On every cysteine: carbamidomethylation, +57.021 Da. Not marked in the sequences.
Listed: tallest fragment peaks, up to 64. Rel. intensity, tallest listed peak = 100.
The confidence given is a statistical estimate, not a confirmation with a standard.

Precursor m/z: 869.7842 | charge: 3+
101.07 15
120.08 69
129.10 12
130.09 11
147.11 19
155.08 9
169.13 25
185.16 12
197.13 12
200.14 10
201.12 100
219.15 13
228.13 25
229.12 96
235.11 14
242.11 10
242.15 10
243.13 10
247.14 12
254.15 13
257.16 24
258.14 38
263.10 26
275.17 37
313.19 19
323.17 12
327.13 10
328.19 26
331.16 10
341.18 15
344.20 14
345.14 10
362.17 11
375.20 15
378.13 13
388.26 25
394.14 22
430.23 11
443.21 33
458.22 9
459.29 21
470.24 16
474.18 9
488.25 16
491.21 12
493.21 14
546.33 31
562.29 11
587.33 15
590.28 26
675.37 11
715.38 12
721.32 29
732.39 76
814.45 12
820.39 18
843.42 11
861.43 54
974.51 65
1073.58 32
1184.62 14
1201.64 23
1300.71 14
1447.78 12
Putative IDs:
* DLVDFMVSGPVFVQVLEGESAIQK, secure
PTMs: none
Chemical formula: C118H187N27O37S
Theoretical neutral mass: 2606.3302 Da
Share of listed intensity explained: 87%
From protein: Nucleoside diphosphate kinase (ndk, Q7WHM7)
Taxon: Bordetella bronchiseptica
Residues whose order the peaks leave open: D1-L2, S8-V11
Peak labels:
* 101.07 = imm(Q)
* 120.08 = imm(F)
* 129.10 = y1-H2O
* 130.09 = y1-NH3
* 147.11 = y1
* 155.08 = int. GP
* 169.13 = int. PV-CO
* 197.13 = int. PV
* 200.14 = int. VQ-CO
* 201.12 = a2
* 219.15 = int. VF-CO
* 228.13 = int. VQ
* 229.12 = b2
* 235.11 = int. DF-CO
* 242.11 = int. SGP
* 242.15 = int. IQ
* 243.13 = int. LE
* 247.14 = int. VF
* 254.15 = int. GPV
* 257.16 = y2-H2O
* 258.14 = y2-NH3
* 263.10 = int. DF
* 275.17 = y2
* 313.19 = int. AIQ
* 328.19 = b3
* 341.18 = int. VSGP
* 344.20 = int. PVF
* 345.14 = int. GESA
* 362.17 = int. VDF
* 375.20 = int. FVQ
* 388.26 = y3
* 394.14 = int. DFM
* 443.21 = b4
* 459.29 = y4
* 493.21 = int. VDFM
* 546.33 = y5
* 590.28 = b5
* 675.37 = y6
* 721.32 = b6
* 732.39 = y7
* 820.39 = b7
* 843.42 = y8-H2O
* 861.43 = y8
* 974.51 = y9
* 1073.58 = y10
* 1184.62 = y11-NH3
* 1201.64 = y11
* 1300.71 = y12
* 1447.78 = y13

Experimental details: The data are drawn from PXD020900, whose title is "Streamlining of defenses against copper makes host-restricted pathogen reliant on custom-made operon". The sample derives from Bordetella bronchiseptica. Experimental condition: material: cells; medium: Stainer-Scholte medium. The protease used was trypsin. Instrument: Q Exactive.